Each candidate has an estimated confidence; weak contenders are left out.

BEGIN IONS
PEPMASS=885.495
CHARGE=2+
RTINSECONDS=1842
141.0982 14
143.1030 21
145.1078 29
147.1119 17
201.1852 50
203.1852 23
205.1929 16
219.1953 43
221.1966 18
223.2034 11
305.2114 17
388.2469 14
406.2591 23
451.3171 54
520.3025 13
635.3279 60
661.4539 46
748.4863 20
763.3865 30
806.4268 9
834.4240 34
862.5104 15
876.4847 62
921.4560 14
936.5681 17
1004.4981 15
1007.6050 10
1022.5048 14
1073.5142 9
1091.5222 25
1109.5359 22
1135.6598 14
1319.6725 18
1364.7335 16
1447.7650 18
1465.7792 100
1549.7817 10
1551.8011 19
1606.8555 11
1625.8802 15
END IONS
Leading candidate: [iTRAQ8plex]-TNDQATTSPVK[iTRAQ8plex]
Confidence: 0.70
Runners-up: [iTRAQ8plex]-TNDQATSTPVK[iTRAQ8plex] - 0.30
The order of two neighbouring residues is in doubt.
Measured neutral mass: 1768.975 Da
Peak annotations (first sequence):
  876.4847 p-H2O²⁺
  635.3279 b3
  451.3171 y1
  834.4240 b5
  763.3865 b4
  406.2591 b1
  1319.6725 b10
  305.2114 tag ion
  936.5681 y6
  1364.7335 y10
  1135.6598 y8
  520.3025 b2
  1007.6050 y7
  806.4268 a5

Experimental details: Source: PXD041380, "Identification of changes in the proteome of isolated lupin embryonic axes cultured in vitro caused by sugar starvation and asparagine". The study covers Lupinus albus and Lupinus mutabilis. The sample: material: embryonic axes; time: 96 h in vitro culture; medium: Heller medium. The protein sample was treated with trypsin for digestion. Tandem mass spectra were obtained on Q Exactive.